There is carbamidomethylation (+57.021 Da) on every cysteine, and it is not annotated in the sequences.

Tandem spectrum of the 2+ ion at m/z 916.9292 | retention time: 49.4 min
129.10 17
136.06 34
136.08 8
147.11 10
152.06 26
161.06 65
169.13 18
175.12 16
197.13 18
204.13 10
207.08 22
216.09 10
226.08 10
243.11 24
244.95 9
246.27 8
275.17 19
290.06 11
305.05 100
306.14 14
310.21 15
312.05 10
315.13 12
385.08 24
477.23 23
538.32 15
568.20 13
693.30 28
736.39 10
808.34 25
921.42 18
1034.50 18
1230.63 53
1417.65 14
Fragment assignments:
- 147.11: y1 +K
- 204.13: y2 +G
- 275.17: y3 +A
- 477.23: y5 +SD
- 693.30: y7 +SE
- 808.34: y8 +D
- 921.42: y9 +L
- 1034.50: y10 +I
- 1230.63: y12 +PV
- 129.10: y1-H2O
- 310.21: int. PVI
- 315.13: int. QGE
- 538.32: int. PVILD
Possible sequences:
  SSNQGEPVILDSESDAGK, 0.99
Chemical formula: C74H121N21O33; Calculated monoisotopic mass: 1831.8436 Da; Error: +0.2 ppm; Share of listed intensity explained: 36%; Bonds covered: 9 of 17; Protein: Septum site-determining protein MinD (minD, B4EVV6); Protein positions: 220-237; Taxon: Proteus mirabilis; Observed mass: 1831.844 Da

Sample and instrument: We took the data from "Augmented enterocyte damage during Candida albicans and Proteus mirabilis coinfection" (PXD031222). Species listed for the study: Candida albicans and Proteus mirabilis HI4320. The sample: strain: HI4320; medium: KBM cell culture medium; treatment: none (unconditioned medium); time: 5 h. Proteins were cut into peptides with trypsin. Spectra from Q Exactive HF.